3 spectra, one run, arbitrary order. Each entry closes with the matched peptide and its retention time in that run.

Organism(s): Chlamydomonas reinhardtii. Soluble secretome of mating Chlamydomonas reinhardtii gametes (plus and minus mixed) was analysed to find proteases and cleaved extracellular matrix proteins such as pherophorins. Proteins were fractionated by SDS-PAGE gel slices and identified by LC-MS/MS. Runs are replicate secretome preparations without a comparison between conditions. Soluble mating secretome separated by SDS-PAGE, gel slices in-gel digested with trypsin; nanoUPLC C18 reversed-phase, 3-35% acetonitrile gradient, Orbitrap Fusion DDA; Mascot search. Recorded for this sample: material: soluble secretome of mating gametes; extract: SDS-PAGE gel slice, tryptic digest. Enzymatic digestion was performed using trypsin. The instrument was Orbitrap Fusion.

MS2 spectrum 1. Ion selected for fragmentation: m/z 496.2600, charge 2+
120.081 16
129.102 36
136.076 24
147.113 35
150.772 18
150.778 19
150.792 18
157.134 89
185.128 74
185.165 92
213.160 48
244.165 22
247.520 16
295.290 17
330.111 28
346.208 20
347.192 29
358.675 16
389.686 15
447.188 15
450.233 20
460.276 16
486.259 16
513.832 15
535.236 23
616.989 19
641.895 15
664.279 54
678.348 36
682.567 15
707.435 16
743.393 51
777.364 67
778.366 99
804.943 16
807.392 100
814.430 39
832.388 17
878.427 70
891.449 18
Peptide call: LAEAM(ox)IAEK
Chance of being right: 99%
Runners-up: -
Assignments:
- y7, 807.39
- a2, 157.13
- b2, 185.13
- y8, 878.43
- y7-CH4SO, 743.39
- y8-CH4SO, 814.43
- y6, 678.35
- y1-H2O, 129.10
- y1, 147.11
- y3, 347.19
- y4, 460.28
Retention time: 35.6 min

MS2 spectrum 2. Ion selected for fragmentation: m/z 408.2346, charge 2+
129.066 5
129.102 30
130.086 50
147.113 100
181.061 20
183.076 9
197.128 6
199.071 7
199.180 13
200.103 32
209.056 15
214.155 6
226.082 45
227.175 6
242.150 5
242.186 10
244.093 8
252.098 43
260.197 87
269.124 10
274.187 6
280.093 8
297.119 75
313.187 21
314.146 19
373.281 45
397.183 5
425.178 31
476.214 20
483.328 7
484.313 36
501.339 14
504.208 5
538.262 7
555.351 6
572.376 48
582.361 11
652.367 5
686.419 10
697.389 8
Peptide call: ENAQILK
Chance of being right: 99%
Runners-up: -
Assignments:
- y1, 147.11
- y2, 260.20
- b3-H2O, 297.12
- y1-NH3, 130.09
- y5, 572.38
- b2-H2O, 226.08
- y3, 373.28
- y4-NH3, 484.31
- int. AQ, 200.10
- b4-H2O, 425.18
- y1-H2O, 129.10
- int. AQI, 313.19
- int. NAQ, 314.15
- y4, 501.34
- int. IL-CO, 199.18
- y6, 686.42
- y2-H2O, 242.19
- b2, 244.09
- b5-H2O, 538.26
- y4-H2O, 483.33
- int. IL, 227.18
- y5-NH3, 555.35
- int. QI-CO, 214.16
- int. QI, 242.15
Retention time: 31.4 min

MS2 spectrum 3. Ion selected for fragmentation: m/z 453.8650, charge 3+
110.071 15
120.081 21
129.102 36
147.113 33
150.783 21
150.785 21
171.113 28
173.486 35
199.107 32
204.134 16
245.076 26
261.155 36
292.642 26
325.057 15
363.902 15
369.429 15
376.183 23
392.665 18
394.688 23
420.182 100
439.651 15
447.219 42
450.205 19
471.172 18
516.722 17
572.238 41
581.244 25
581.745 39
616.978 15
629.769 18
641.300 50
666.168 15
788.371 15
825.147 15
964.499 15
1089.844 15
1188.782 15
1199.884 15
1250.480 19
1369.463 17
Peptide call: TPEDEFGHADGGK
Chance of being right: 99%
Runners-up: -
Assignments:
- y12^3, 420.18
- y7, 641.30
- y5, 447.22
- y11-H2O^2, 572.24
- y3, 261.16
- y1-H2O, 129.10
- y1, 147.11
- b2, 199.11
- a2, 171.11
- int. ED, 245.08
- y6^2, 292.64
- y11^2, 581.24
- y4, 376.18
- y8^2, 394.69
- imm F, 120.08
- y9-H2O^2, 450.21
- y12^2, 629.77
- int. PEDE, 471.17
- y10^2, 516.72
- y2, 204.13
- imm H, 110.07
- y8, 788.37
Retention time: 33.9 min